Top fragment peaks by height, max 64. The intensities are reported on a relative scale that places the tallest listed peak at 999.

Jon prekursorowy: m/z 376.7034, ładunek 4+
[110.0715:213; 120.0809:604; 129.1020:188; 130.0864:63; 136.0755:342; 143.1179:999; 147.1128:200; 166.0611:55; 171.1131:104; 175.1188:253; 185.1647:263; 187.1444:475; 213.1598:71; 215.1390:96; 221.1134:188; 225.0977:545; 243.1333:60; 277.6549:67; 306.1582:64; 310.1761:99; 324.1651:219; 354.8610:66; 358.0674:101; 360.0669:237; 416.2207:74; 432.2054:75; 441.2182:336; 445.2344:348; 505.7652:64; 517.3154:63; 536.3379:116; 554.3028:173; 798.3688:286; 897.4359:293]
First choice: GISHVIVDEIHER
Match confidence: confident, 99%
Modified residues: none; Chemical formula: C65H106N20O21; Precursor error: +0.2 ppm; Cleavages seen: 8 of 12
Peak labels:
110.0715 → imm H
143.1179 → a2
171.1131 → b2
175.1188 → y1
185.1647 → internal VI-CO
213.1598 → internal VI
215.1390 → internal EI-CO
221.1134 → y3^2+
225.0977 → internal SH
243.1333 → internal EI
277.6549 → y4^2+
324.1651 → internal SHV
416.2207 → y10^3+
441.2182 → y3
445.2344 → y11^3+
505.7652 → y8^2+
554.3028 → y4
798.3688 → y6
897.4359 → y7

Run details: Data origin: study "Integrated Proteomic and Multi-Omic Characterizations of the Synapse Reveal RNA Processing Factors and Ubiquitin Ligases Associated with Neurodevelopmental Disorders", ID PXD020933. Species listed for the study: Homo sapiens and Mus musculus. Sample conditions: material: fetal cortex; time: third trimester; extract: postsynaptic density fraction. Proteins were cut into peptides with trypsin. Spectra were acquired by HCD fragmentation; the instrument was Q Exactive.